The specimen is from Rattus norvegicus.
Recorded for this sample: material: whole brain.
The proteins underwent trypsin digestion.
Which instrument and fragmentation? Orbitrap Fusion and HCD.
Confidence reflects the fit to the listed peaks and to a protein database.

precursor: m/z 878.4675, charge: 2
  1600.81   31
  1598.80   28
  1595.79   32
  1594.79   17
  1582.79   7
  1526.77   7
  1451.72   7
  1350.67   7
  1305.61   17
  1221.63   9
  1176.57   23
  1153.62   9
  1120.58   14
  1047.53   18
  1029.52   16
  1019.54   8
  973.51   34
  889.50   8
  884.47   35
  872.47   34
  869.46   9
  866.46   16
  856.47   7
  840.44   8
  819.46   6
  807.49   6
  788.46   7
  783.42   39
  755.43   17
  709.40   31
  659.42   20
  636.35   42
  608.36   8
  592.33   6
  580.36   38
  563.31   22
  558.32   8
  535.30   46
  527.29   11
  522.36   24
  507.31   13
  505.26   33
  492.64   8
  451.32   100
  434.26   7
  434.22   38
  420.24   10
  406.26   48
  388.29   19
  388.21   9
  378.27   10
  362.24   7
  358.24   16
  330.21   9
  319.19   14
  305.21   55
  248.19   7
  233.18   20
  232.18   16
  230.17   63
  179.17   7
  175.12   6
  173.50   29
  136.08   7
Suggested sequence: [TMTpro]-TETFTYEEK[TMTpro]
Match confidence: 0.99
Mods: a TMTpro tag on the N-terminus and a TMTpro tag on K9
Formula: C67[13C]14H124N12[15N]4O26
Calculated monoisotopic mass: 1754.9224 Da
Mass error: -1.1 ppm
Bond coverage: 8 of 8
Source protein: Trafficking kinesin-binding protein 2 (Trak2, Q8R2H7)
Position in protein: 236-244
Species: Rattus norvegicus
Interpreted peaks: 136.08 -> immonium Y; 305.21 -> tag ion; 378.27 -> a1; 406.26 -> b1; 451.32 -> y1; 507.31 -> a2; 535.30 -> b2; 580.36 -> y2; 608.36 -> a3; 636.35 -> b3; 709.40 -> y3; 755.43 -> a4; 783.42 -> b4; 856.47 -> a5; 866.46 -> b5-18; 869.46 -> parent-18^2+; 872.47 -> y4; 884.47 -> b5; 973.51 -> y5; 1019.54 -> a6; 1029.52 -> b6-18; 1047.53 -> b6; 1120.58 -> y6; 1176.57 -> b7; 1221.63 -> y7; 1305.61 -> b8; 1350.67 -> y8